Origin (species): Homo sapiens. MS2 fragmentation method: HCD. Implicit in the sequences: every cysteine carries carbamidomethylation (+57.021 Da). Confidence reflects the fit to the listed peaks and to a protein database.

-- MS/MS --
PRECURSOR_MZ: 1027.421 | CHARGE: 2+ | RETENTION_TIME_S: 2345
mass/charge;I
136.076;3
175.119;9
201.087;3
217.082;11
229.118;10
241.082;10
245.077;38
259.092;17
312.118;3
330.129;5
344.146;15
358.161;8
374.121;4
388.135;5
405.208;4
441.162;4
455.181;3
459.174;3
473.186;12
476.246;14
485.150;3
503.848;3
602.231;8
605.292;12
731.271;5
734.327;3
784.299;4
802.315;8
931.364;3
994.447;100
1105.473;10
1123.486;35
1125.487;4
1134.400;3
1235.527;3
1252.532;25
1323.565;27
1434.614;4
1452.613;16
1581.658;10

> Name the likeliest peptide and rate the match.
DEVEEEAEEPYEEATER (prob. 0.99)

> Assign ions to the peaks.
136.076 immonium Y
175.119 y1
201.087 internal-EA
217.082 a2
229.118 internal-EV
241.082 internal-EE-18
245.077 b2
259.092 internal-EE
312.118 internal-EEA-18
330.129 internal-EEA
344.146 b3
358.161 internal-EVE
388.135 internal-EEE
405.208 y3
455.181 b4-18
459.174 internal-EEEA
473.186 b4
476.246 y4
602.231 b5
605.292 y5
731.271 b6
734.327 y6
784.299 b7-18
802.315 b7
931.364 b8
994.447 y8
1105.473 y9-18
1123.486 y9
1252.532 y10
1323.565 y11
1434.614 y12-18
1452.613 y12
1581.658 y13

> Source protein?
Amyloid-beta precursor protein (APP, P05067), residues 252 to 268.

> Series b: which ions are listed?
b2, b3, b4, b5, b6, b7 and b8.